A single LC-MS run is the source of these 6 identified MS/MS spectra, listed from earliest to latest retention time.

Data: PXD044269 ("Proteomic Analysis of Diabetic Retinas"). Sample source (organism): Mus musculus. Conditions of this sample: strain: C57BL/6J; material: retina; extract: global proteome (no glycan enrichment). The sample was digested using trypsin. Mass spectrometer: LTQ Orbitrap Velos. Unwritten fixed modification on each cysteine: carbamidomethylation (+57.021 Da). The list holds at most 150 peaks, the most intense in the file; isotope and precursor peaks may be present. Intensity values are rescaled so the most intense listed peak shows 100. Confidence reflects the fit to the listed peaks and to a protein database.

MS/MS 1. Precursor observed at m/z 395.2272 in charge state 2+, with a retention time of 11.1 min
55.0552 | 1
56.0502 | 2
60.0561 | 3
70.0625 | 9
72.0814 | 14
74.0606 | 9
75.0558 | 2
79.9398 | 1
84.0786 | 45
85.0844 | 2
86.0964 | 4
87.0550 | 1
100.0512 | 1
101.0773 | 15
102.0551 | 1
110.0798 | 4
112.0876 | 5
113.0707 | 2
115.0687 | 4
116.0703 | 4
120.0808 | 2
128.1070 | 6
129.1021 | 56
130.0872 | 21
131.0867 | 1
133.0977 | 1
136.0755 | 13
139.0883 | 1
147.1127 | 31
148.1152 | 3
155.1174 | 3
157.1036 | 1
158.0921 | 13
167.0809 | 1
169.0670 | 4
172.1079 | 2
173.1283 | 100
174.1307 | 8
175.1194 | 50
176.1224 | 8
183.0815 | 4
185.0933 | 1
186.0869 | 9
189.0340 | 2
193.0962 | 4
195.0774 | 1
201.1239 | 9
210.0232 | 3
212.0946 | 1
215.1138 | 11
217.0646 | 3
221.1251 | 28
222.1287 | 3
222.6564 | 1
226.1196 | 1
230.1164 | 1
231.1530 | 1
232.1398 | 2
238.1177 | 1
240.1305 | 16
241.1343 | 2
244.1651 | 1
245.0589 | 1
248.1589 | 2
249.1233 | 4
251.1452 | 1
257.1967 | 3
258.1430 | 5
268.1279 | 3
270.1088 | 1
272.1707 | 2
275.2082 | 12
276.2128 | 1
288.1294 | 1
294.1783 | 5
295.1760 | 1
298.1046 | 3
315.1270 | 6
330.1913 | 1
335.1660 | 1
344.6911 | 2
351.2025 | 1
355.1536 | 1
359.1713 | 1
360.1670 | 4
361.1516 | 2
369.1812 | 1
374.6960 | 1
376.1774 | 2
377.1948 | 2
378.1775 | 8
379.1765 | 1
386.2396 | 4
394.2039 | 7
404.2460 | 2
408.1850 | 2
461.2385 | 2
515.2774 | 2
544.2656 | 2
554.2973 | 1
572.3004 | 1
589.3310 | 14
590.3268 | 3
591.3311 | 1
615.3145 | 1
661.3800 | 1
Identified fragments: 72.0814 [Imm-V] | 74.0606 [a_1+] | 102.0551 [Imm-E] | 129.1021 [y_1-H2O+] | 130.0872 [y_1-NH3+] | 147.1127 [y_1+] | 148.1152 [y_1+ isotope] | 173.1283 [a_2+] | 174.1307 [a_2+ isotope] | 201.1239 [b_2+] | 240.1305 [b_3-H2O+] | 241.1343 [b_3-H2O+ isotope] | 257.1967 [y_2-H2O+] | 258.1430 [b_3+] | 275.2082 [y_2+] | 276.2128 [y_2+ isotope] | 369.1812 [b_4-NH3+] | 386.2396 [y_3-H2O+] | 404.2460 [y_3+] | 515.2774 [y_4-NH3+] | 572.3004 [y_5-NH3+] | 589.3310 [y_5+]
Call: TVGQEKK (good, 90%)

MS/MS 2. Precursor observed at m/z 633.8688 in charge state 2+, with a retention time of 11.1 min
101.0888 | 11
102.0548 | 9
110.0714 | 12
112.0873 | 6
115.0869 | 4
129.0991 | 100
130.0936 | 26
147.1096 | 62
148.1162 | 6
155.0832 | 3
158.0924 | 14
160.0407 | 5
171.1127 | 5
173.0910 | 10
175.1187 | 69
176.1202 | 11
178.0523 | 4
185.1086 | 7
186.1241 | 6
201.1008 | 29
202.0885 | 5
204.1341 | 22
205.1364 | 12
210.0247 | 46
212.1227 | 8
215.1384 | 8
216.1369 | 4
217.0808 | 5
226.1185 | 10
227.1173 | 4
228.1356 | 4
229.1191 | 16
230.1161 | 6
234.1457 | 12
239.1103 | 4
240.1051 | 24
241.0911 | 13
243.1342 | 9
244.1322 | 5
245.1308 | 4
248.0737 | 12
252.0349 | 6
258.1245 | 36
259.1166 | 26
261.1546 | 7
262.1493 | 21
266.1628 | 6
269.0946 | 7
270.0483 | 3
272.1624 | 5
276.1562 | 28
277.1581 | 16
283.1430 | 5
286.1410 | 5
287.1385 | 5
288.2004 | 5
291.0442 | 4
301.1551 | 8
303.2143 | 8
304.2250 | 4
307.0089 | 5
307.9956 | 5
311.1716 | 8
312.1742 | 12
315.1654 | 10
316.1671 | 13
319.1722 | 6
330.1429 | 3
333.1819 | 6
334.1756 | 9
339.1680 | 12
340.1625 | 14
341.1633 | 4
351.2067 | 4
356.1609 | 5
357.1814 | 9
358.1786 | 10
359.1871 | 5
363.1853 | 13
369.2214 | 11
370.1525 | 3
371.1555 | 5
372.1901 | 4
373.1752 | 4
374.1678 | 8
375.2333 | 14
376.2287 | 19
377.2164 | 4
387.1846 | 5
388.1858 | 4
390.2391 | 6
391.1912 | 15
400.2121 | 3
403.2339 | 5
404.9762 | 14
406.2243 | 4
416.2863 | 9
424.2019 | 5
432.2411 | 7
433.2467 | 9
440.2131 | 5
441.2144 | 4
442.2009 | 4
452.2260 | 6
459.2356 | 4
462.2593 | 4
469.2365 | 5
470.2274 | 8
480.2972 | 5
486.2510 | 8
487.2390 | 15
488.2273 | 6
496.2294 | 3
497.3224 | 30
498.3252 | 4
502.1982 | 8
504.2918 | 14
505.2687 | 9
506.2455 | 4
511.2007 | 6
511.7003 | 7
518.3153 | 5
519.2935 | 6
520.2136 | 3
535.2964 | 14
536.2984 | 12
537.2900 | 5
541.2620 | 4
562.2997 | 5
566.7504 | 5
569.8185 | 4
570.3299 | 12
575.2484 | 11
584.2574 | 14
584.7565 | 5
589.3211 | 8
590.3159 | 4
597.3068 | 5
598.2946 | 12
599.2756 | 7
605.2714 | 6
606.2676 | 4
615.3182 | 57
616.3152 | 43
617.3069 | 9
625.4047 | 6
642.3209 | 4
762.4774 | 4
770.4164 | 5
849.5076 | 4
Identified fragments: 110.0714 [Imm-H] | 112.0873 [Imm-R-NH3] | 244.1322 [b_5-H2O++] | 303.2143 [y_2+] | 400.2121 [b_4-H2O+] | 480.2972 [y_4-NH3+] | 488.2273 [b_5-NH3+] | 497.3224 [y_4+] | 498.3252 [y_4+ isotope] | 505.2687 [b_5+] | 519.2935 [y_9++] | 569.8185 [y_10++] | 625.4047 [y_5+] | 642.3209 [b_6+] | 762.4774 [y_6+] | 770.4164 [b_7+] | 849.5076 [y_7+]
Call: KTSTSHKPPRK (good, 90%)

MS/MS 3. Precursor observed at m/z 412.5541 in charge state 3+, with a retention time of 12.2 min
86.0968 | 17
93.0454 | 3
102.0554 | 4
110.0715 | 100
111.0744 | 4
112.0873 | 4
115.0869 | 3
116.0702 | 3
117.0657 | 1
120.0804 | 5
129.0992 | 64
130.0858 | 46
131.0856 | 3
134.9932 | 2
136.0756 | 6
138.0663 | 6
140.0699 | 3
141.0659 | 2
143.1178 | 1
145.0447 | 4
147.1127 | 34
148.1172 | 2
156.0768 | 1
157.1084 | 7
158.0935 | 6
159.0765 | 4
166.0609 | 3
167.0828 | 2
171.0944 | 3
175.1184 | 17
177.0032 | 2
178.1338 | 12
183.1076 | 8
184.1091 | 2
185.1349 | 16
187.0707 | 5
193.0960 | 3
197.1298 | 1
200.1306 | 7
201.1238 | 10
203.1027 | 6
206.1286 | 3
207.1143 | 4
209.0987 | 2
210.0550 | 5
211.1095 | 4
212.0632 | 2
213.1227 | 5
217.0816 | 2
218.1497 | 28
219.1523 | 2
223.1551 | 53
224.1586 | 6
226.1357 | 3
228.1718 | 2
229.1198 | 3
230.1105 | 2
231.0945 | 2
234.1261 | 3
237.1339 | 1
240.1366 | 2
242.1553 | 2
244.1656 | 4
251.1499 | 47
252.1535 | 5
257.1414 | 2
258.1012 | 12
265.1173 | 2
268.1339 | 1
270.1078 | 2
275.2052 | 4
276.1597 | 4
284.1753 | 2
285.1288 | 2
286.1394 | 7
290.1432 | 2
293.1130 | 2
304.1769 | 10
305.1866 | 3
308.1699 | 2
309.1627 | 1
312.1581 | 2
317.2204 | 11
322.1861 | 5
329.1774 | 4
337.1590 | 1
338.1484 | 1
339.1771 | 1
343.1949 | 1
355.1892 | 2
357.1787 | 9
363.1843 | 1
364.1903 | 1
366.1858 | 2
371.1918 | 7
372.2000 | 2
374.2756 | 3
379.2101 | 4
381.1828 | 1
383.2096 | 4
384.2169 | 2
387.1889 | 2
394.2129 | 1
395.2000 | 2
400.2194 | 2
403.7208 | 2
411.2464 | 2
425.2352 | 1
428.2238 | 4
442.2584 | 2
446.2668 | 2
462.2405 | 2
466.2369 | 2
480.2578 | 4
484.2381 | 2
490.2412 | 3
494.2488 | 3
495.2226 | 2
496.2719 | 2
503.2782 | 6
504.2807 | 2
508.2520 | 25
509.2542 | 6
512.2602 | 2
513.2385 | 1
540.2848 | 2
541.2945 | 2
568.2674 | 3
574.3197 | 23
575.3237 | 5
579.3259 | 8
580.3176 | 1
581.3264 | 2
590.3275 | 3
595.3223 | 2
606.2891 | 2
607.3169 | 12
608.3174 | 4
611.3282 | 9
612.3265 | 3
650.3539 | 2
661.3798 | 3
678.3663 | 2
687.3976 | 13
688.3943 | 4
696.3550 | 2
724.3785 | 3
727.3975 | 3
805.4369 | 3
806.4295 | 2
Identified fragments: 102.0554 [Imm-E] | 130.0858 [y_1-NH3+] | 147.1127 [y_1+] | 148.1172 [y_1+ isotope] | 203.1027 [b_2+] | 275.2052 [y_2+] | 322.1861 [y_6-H2O++] | 374.2756 [y_3+] | 394.2129 [y_8-H2O++] | 661.3798 [y_6+] | 805.4369 [y_8+]
Call: TTEVGSASEVKK (good, 90%)

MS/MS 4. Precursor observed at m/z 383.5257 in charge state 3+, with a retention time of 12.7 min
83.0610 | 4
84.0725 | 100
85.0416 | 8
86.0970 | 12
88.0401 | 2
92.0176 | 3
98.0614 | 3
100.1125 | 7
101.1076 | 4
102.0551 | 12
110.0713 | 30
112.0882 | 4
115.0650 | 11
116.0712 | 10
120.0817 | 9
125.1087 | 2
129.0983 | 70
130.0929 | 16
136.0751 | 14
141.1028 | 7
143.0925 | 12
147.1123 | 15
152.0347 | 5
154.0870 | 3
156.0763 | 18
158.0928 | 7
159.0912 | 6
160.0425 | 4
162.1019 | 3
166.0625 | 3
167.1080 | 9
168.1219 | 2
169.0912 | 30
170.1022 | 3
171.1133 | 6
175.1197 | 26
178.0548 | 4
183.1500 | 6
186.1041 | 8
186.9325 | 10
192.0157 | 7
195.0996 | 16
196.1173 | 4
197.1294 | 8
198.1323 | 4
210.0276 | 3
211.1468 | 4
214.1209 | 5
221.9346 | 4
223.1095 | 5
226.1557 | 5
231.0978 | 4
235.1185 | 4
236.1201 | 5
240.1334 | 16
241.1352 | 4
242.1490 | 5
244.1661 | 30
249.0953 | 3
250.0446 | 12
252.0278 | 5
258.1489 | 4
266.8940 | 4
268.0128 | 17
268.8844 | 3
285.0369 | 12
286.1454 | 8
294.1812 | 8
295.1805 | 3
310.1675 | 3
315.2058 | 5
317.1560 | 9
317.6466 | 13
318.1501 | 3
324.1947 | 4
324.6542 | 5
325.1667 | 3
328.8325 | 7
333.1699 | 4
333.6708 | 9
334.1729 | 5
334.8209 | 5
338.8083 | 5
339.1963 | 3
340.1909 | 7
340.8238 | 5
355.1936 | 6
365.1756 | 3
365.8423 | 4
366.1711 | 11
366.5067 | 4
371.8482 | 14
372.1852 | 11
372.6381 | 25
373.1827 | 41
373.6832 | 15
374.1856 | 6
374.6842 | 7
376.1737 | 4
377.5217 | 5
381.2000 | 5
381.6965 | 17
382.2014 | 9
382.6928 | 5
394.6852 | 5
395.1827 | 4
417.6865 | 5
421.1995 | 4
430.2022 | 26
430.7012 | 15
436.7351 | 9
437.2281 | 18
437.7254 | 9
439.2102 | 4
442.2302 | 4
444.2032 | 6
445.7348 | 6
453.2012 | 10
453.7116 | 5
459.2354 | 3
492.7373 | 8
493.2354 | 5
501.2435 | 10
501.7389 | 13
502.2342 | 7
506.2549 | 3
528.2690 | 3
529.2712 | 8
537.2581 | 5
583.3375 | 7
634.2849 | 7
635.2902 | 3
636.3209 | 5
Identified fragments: 101.1076 [Imm-K] | 147.1123 [y_1+] | 226.1557 [y_2-H2O+] | 244.1661 [y_2+] | 258.1489 [y_5++] | 377.5217 [prec-H2O+++] | 634.2849 [b_6+] | 635.2902 [b_6+ isotope]
Call: CVSSVTPSSPK (good, 90%)

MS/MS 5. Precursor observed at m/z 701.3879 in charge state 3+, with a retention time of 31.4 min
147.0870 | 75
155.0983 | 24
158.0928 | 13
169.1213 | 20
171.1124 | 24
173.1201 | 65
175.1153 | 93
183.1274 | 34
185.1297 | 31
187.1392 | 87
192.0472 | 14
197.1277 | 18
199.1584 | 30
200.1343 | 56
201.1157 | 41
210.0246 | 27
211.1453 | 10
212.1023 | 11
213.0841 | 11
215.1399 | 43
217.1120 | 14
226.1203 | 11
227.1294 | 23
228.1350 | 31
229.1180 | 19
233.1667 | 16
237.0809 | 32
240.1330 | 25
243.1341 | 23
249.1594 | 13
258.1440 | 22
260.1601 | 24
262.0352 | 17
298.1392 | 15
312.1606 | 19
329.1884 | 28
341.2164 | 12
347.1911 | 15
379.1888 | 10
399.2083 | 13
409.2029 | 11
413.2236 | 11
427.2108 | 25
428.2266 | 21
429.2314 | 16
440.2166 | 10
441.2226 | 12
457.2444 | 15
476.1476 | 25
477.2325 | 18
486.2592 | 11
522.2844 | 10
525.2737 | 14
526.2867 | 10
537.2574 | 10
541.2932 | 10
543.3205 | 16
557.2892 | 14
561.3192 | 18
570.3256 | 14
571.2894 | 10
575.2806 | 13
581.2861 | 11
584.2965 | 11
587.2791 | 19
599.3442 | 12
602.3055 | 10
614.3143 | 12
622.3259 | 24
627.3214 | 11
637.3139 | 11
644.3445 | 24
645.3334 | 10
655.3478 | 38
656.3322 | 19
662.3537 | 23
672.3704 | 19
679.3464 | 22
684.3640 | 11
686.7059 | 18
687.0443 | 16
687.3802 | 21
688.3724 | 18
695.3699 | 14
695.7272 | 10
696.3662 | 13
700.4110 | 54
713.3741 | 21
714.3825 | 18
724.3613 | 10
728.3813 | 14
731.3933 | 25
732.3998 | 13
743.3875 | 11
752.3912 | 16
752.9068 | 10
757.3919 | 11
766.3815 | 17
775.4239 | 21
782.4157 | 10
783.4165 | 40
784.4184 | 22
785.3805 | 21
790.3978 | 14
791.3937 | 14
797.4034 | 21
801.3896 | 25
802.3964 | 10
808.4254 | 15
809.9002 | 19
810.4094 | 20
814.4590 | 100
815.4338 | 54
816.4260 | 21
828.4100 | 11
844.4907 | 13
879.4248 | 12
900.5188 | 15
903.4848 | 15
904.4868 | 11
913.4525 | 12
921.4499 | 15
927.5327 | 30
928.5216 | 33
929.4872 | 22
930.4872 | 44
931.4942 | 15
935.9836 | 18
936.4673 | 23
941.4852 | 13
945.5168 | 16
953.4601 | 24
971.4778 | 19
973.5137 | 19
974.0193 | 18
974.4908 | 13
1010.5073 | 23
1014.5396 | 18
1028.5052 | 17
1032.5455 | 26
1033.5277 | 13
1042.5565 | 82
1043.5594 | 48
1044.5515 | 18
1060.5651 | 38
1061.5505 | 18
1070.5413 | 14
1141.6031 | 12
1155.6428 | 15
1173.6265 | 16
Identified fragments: 158.0928 [y_1-NH3+] | 197.1277 [b_2-H2O+] | 215.1399 [b_2+] | 399.2083 [b_7-H2O++] | 522.2844 [y_8-NH3++] | 599.3442 [b_5+] | 695.3699 [prec-H2O+++] | 695.7272 [prec-NH3+++] | 728.3813 [b_6+] | 752.3912 [y_12++] | 783.4165 [y_6-NH3+] | 784.4184 [y_6-NH3+ isotope] | 797.4034 [b_7-H2O+] | 801.3896 [y_13-NH3++] | 815.4338 [b_7+] | 900.5188 [a_8+] | 928.5216 [b_8+] | 930.4872 [y_7-NH3+] | 931.4942 [y_7-NH3+ isotope] | 935.9836 [y_15-NH3++] | 1042.5565 [b_9+] | 1043.5594 [b_9+ isotope] | 1155.6428 [b_10+]
Call: TLLRDESLNIFQNLNRR (good, 90%)

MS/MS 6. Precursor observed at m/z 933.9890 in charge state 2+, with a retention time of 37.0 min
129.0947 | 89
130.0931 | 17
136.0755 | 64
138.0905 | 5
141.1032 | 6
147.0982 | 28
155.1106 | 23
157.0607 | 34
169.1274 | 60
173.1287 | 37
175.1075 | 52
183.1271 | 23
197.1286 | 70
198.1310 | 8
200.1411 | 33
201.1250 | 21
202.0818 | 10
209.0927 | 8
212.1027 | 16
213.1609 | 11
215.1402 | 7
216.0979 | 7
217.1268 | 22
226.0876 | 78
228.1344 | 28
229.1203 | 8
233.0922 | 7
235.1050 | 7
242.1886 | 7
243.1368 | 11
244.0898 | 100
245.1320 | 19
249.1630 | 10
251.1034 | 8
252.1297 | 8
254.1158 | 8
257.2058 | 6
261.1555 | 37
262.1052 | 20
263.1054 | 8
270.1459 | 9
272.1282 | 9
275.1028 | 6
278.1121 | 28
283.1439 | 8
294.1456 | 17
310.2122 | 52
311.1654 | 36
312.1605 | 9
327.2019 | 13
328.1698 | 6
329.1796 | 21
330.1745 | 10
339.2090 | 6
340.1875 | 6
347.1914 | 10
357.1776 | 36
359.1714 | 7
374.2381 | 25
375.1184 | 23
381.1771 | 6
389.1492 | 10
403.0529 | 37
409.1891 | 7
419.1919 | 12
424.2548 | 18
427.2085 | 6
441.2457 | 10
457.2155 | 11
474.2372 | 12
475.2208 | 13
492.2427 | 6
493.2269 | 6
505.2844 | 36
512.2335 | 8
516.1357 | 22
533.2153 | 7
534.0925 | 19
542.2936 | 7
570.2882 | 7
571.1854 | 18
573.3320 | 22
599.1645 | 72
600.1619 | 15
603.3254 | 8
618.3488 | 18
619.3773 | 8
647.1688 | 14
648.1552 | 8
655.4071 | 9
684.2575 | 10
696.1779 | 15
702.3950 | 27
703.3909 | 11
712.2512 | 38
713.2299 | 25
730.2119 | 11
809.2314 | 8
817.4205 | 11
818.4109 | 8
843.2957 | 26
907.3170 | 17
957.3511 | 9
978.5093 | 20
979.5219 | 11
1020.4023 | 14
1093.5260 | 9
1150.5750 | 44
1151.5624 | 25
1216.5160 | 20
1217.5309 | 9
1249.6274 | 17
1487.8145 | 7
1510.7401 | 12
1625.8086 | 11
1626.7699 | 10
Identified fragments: 136.0755 [Imm-Y] | 242.1886 [b_2+] | 340.1875 [b_3-NH3+] | 573.3320 [y_5+] | 978.5093 [y_8+] | 1093.5260 [y_9+] | 1150.5750 [y_10+] | 1249.6274 [y_11+] | 1510.7401 [y_13+] | 1625.8086 [y_14+]
Call: LKDFNVGDYIEAVLDR (good, 90%)